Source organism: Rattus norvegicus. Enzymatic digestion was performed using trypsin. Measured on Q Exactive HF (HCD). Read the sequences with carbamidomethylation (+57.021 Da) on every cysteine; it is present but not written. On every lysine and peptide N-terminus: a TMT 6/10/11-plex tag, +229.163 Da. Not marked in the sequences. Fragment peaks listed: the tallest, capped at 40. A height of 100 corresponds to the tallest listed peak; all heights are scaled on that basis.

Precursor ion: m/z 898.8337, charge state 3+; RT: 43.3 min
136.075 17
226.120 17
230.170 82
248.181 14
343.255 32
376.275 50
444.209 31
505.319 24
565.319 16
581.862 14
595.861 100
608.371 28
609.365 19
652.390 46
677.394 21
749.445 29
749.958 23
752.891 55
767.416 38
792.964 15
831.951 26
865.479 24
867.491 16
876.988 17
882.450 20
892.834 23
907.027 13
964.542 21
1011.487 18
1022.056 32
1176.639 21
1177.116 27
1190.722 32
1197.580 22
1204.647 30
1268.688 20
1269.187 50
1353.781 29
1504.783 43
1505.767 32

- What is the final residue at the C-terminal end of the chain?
  The residue is lysine (K).

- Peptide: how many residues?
  Number of residues: 19.

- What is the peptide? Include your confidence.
  LSSASTGKPPLSVEDDFEK
ID confidence: 0.99

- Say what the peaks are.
  cleaved tag (230.170); b1 (343.255); y1 (376.275); y2 (505.319); b8²⁺ (595.861); y3 (652.390); b11²⁺ (749.445); y11²⁺ (752.891); y4 (767.416); b12²⁺ (792.964); y5 (882.450); precursor-H2O³⁺ (892.834); b14²⁺ (907.027); b15²⁺ (964.542); y6 (1011.487); b16²⁺ (1022.056); y18²⁺ (1176.639); b8 (1190.722); y8 (1197.580); y11 (1504.783)

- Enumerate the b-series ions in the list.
  b1, b8, b11, b12, b14, b15 and b16.

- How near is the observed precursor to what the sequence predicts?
  With a calculated m/z of 898.8317, the error comes to +2.2 ppm.

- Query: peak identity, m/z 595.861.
  At m/z 595.861 the ion is b8²⁺, which denotes the first 8 residues (LSSASTGK), charge 2+.